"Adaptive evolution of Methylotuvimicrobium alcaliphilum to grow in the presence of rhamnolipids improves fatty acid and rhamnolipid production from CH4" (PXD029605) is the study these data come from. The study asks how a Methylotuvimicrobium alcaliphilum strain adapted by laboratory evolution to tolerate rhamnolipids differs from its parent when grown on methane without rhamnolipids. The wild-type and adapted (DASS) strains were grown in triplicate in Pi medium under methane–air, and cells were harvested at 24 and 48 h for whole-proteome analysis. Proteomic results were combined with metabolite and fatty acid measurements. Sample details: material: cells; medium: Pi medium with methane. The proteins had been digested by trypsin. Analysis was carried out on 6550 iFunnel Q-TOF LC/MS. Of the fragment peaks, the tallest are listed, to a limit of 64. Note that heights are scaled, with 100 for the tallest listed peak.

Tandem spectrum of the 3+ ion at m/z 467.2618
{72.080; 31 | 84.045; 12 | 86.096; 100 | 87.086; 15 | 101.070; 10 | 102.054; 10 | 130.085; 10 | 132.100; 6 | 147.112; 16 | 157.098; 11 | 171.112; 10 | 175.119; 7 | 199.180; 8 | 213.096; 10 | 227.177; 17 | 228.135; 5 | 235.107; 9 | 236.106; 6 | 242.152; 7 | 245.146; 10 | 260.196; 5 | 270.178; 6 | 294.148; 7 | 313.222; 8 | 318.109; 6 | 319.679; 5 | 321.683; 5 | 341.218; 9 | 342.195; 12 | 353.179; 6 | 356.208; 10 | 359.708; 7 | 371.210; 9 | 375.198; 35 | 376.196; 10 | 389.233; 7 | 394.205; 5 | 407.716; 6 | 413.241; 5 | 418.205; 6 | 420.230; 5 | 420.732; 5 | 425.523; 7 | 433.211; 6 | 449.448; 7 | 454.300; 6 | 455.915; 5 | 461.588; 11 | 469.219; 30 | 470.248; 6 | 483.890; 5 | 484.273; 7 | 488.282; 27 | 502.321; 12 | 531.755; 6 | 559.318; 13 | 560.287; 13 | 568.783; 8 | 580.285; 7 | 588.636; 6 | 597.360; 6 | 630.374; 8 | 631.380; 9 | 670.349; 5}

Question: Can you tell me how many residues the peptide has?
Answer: Its length is 13 residues.

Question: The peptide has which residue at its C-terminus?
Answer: Lysine, symbol K.

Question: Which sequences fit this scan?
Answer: VGLAIDNSQIEIK
P(correct): 99%

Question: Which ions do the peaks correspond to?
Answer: imm(V) at 72.080 | imm(E-H2O) at 84.045 | imm(L/I) at 86.096 | imm(Q) at 101.070 | imm(E) at 102.054 | y1-NH3+ at 130.085 | y1+ at 147.112 | b2+ at 157.098 | y2+ at 260.196 | b3+ at 270.178 | a4+ at 313.222 | b4+ at 341.218 | y3+ at 389.233 | y7-NH3++ at 407.716 | internal LAID at 413.241 | b5+ at 454.300 | precursor-NH3+++ at 461.588 | internal QIEI at 484.273 | y4+ at 502.321 | y5+ at 630.374